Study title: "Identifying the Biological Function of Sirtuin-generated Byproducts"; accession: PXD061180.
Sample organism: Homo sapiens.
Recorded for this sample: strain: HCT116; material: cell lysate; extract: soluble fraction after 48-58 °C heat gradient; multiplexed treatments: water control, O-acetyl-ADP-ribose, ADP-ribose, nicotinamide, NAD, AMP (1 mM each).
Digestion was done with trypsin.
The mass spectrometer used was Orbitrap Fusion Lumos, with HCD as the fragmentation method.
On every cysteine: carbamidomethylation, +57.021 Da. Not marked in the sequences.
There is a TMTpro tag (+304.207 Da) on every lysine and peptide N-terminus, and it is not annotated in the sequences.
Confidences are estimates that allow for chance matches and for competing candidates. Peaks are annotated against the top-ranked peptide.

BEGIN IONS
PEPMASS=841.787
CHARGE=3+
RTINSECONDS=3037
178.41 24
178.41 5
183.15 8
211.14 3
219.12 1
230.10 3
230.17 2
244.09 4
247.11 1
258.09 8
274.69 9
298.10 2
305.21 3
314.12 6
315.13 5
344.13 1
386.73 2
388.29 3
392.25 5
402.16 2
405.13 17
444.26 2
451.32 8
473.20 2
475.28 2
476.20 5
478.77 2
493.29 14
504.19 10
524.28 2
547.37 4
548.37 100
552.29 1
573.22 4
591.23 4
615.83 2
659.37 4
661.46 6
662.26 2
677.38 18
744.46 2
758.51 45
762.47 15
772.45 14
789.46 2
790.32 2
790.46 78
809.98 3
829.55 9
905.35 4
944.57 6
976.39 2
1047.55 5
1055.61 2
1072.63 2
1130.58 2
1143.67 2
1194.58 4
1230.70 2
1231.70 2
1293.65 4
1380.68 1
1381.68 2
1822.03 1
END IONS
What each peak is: y2 at 548.37, b5 at 790.46, y4 at 758.51, b4 at 677.38, int(PCM[+15.9949]) at 405.13, a5 at 762.47, b2 at 493.29, b5-H2O at 772.45, int(PCM[+15.9949]V) at 504.19, y5 at 829.55, y2^2+ at 274.69, y1 at 451.32, int(LP-CO) at 183.15, int(PC) at 258.09, y6 at 944.57, y3 at 661.46, b1 at 392.25, int(AQD) at 315.13, b7 at 1047.55, b4-H2O at 659.37, int(QD) at 244.09, int(PCM[+15.9949]VS) at 591.23, b9 at 1293.65, b8 at 1194.58, int(LP) at 211.14, cleaved tag at 305.21, int(PC-CO) at 230.10, int(SAQD) at 402.16, y7-NH3 at 1055.61, y7 at 1072.63, b8-CH4SO at 1130.58, int(PCM[+15.9949]VSA) at 662.26, y9 isotope at 1231.70, y9 at 1230.70, b10 isotope at 1381.68, b2-H2O at 475.28, y8 at 1143.67, int(M[+15.9949]V) at 247.11, b10 at 1380.68, int(M[+15.9949]V-CO) at 219.12
First choice: STPSLPCM[+15.9949]VSAQDAPLPK (confidence 0.99)
Modifications: oxidation on M8 | Chemical formula: C97[13C]14H185N23[15N]4O34S2 | Explained intensity: 84% | Bonds covered: 15 of 17 | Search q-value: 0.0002 | Taxon: Homo sapiens | Measured neutral mass: 2522.339 Da | Order not shown by the fragments: P3-S4, P6-C7